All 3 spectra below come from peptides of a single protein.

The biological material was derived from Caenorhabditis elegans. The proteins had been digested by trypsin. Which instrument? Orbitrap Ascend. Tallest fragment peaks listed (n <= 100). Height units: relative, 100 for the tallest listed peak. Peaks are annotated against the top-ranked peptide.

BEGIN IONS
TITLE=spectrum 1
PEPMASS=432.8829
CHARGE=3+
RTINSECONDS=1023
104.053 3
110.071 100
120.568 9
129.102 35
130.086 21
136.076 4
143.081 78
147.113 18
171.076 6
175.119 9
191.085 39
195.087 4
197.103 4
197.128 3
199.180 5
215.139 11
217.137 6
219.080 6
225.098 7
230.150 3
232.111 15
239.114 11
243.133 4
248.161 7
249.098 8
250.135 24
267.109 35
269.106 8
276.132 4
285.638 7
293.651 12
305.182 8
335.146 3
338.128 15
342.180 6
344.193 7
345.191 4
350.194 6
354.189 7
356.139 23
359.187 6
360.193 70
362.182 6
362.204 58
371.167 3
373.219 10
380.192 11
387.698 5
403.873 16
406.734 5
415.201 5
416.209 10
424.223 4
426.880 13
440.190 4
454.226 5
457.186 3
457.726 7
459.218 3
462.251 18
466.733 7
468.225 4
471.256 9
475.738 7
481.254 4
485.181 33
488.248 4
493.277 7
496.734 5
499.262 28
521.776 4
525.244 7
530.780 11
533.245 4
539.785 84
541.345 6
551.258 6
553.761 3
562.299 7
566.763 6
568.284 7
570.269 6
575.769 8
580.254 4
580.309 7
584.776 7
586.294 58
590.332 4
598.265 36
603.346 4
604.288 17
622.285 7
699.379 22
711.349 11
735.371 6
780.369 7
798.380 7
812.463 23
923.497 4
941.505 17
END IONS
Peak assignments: 110.071 (immonium H), 539.785 (y10^2), 360.193 (y10^3), 362.204 (y4), 586.294 (y6), 191.085 (a2), 598.265 (b5), 129.102 (y1-H2O), 267.109 (HE internal), 485.181 (b4), 499.262 (y5), 250.135 (y5^2), 812.463 (y8), 356.139 (b3), 699.379 (y7), 130.086 (y1-NH3), 462.251 (y9-H2O^2), 147.113 (y1), 941.505 (y9), 403.873 (y11^3), 338.128 (b3-H2O), 426.880 (parent-H2O^3), 293.651 (y6^2), 215.139 (EL-CO internal), 711.349 (b6), 380.192 (HEL internal), 239.114 (HE-CO internal), 530.780 (y10-H2O^2), 471.256 (y9^2), 575.769 (b11^2), 249.098 (HE-H2O internal), 305.182 (y3), 269.106 (MH internal), 248.161 (y2), 493.277 (HELI internal), 225.098 (SH internal), 798.380 (b7), 525.244 (b10^2), 568.284 (y6-H2O), 344.193 (y4-H2O), 780.369 (b7-H2O), 362.182 (HEL-H2O internal), 566.763 (b11-H2O^2), 570.269 (a5), 350.194 (y7^2), 219.080 (b2), 406.734 (y8^2), 496.734 (b9^2), 195.087 (HG internal), 481.254 (y5-H2O), 197.103 (SH-CO internal), 580.254 (b5-H2O), 923.497 (y9-H2O), 243.133 (EL internal), 468.225 (b8^2), 459.218 (b8-H2O^2), 457.186 (a4), 230.150 (y2-H2O), 104.053 (immonium M)
Putative peptide: SMHELISHGGTK
Confidence in the match: 99%

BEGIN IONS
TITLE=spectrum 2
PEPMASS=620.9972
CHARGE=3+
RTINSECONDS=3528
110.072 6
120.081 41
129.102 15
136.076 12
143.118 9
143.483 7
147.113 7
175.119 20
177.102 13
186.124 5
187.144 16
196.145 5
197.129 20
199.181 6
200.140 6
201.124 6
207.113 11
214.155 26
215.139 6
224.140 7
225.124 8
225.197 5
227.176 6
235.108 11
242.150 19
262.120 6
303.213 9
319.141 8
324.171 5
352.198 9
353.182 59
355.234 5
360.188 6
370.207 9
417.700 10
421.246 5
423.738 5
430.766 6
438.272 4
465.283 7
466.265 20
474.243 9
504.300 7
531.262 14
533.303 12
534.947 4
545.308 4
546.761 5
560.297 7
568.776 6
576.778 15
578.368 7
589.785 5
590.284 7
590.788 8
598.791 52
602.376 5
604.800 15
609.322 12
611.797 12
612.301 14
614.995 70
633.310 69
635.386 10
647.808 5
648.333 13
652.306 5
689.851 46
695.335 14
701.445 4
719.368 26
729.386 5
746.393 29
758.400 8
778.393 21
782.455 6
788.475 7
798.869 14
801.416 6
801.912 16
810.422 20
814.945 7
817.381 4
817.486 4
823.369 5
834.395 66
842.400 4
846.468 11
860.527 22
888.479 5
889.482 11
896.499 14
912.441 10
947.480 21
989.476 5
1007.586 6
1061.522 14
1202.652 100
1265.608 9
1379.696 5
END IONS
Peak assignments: 614.995 (parent-H2O^3), 633.310 (y11^2), 834.395 (y7), 353.182 (b3-NH3), 689.851 (y12^2), 120.081 (immonium F), 746.393 (y13^2), 214.155 (a2), 719.368 (y6), 947.480 (y8), 466.265 (b4-NH3), 175.119 (y1), 810.422 (y14^2), 242.150 (b2), 801.912 (y14-NH3^2), 604.800 (y10^2), 896.499 (b8-H2O), 1061.522 (y9), 531.262 (y9^2), 648.333 (y5), 533.303 (y4), 635.386 (b6-H2O), 417.700 (y7^2), 370.207 (b3), 303.213 (y2), 1265.608 (y11), 352.198 (b3-H2O), 474.243 (y8^2), 319.141 (GFN internal), 225.124 (b2-NH3), 465.283 (b4-H2O), 224.140 (b2-H2O), 578.368 (b5-H2O), 801.416 (y14-H2O^2), 360.188 (y6^2), 227.176 (LL internal), 262.120 (FN internal), 782.455 (b7-H2O), 199.181 (LL-CO internal), 355.234 (LQL internal)
Putative peptide: QLQLLGFNIDADTEKR
Confidence in the match: 99%

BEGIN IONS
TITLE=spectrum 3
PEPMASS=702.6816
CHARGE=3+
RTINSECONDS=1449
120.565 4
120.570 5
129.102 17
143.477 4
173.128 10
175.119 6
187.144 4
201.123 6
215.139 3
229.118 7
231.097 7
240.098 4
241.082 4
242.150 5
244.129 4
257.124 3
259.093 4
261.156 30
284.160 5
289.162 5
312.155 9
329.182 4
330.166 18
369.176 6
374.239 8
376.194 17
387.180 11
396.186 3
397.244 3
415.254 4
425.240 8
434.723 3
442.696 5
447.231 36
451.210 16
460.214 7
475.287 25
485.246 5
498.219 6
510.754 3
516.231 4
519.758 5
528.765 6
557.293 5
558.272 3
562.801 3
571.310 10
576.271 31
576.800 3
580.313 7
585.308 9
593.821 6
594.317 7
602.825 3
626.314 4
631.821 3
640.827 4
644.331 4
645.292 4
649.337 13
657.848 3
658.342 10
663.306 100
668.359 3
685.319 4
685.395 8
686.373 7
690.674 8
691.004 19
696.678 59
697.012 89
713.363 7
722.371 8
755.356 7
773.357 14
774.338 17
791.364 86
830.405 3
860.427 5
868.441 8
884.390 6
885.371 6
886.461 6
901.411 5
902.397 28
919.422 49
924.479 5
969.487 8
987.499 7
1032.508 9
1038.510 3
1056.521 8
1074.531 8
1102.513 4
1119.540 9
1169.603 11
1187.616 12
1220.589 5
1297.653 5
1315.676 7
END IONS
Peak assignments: 663.306 (y6), 697.012 (parent-NH3^3), 791.364 (y7), 696.678 (parent-H2O^3), 919.422 (y8), 447.231 (y4), 576.271 (y5), 902.397 (y8-NH3), 774.338 (y7-NH3), 376.194 (y3), 451.210 (y8-H2O^2), 649.337 (b11-H2O^2), 1187.616 (b10), 1169.603 (b10-H2O), 173.128 (SL-CO internal), 658.342 (b11^2), 1032.508 (y9), 1119.540 (y10), 585.308 (b10-H2O^2), 1056.521 (b9-H2O), 722.371 (b12^2), 969.487 (b8-H2O), 1074.531 (b9), 868.441 (b7-H2O), 231.097 (a2), 1315.676 (b11), 594.317 (b10^2), 987.499 (b8), 755.356 (b6-H2O), 713.363 (b12-H2O^2), 460.214 (y8^2), 528.765 (b9-H2O^2), 201.123 (SL internal), 369.176 (b3-H2O), 498.219 (b4-H2O), 175.119 (y1), 860.427 (y15^2), 289.162 (y2), 924.479 (y16^2), 242.150 (LQ internal), 485.246 (b8-H2O^2), 1220.589 (y11), 1297.653 (b11-H2O), 901.411 (y8-H2O), 329.182 (SLQ internal), 241.082 (b2-H2O), 516.231 (b4), 415.254 (LTSL internal), 259.093 (b2), 645.292 (y6-H2O), 626.314 (b5-H2O), 1102.513 (y10-NH3), 187.144 (LT-CO internal), 644.331 (b5), 215.139 (LT internal), 830.405 (b14^2), 434.723 (b7-H2O^2), 257.124 (QQ internal), 396.186 (y7^2)
Putative peptide: EEKEKELTSLQQSEASNR
Confidence in the match: 99%

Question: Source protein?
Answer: Mitotic chromosome and X-chromosome-associated protein mix-1 (mix-1, Q09591).

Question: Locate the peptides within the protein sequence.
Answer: SMHELISHGGTK (61-72), QLQLLGFNIDADTEKR (463-478), EEKEKELTSLQQSEASNR (926-943).

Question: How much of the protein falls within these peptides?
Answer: 46 out of 1244 residues (4%).